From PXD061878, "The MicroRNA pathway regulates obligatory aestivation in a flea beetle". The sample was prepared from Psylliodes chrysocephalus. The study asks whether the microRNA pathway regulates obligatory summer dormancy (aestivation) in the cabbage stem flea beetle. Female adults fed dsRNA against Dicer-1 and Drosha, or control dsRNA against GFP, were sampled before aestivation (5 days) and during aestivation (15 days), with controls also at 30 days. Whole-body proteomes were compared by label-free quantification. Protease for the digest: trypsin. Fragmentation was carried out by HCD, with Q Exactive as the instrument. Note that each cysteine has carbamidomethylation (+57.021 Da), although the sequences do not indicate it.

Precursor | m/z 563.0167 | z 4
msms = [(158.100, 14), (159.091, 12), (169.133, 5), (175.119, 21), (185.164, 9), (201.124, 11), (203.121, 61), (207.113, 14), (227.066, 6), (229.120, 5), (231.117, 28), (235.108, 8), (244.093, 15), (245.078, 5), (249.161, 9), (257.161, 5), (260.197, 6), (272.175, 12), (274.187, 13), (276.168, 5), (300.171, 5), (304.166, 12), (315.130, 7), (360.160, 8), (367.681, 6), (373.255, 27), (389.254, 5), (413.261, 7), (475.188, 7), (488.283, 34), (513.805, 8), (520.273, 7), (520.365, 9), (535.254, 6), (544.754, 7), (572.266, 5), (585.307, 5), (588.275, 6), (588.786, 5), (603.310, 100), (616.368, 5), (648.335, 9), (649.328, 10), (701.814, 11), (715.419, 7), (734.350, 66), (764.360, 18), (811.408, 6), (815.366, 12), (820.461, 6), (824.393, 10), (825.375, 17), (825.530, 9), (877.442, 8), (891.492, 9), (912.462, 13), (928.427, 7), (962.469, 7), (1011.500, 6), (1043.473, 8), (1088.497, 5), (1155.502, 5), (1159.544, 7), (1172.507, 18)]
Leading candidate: MVEDLKQDEAQDLMDDVVR (99%)
Chemical formula: C92H153N25O36S2 | Theoretical neutral mass: 2248.0351 Da | Precursor mass error: +1.1 ppm | Backbone bonds with an ion: 14 of 18 | Protein match: Uncharacterized protein (PSYICH_LOCUS1702, A0A9P0CBI3) | Residues: 151-169 | Protein's organism: Psylliodes chrysocephalus
Ion assignments:
175.119  y1
274.187  y2
373.255  y3
488.283  y4
603.310  y5
734.350  y6
367.681  y6^2+
962.469  y8
231.117  b2
360.160  b3
475.188  b4
588.275  b5
1088.497  b9
544.754  b9^2+
1159.544  b10
701.814  b12^2+
257.161  y2-NH3
585.307  y5-H2O
572.266  y10-H2O^2+
815.366  b14-NH3^2+
203.121  a2
201.124  internal-VE-CO
227.066  internal-ED-H2O
229.120  internal-VE
244.093  internal-QD
245.078  internal-ED
315.130  internal-AQD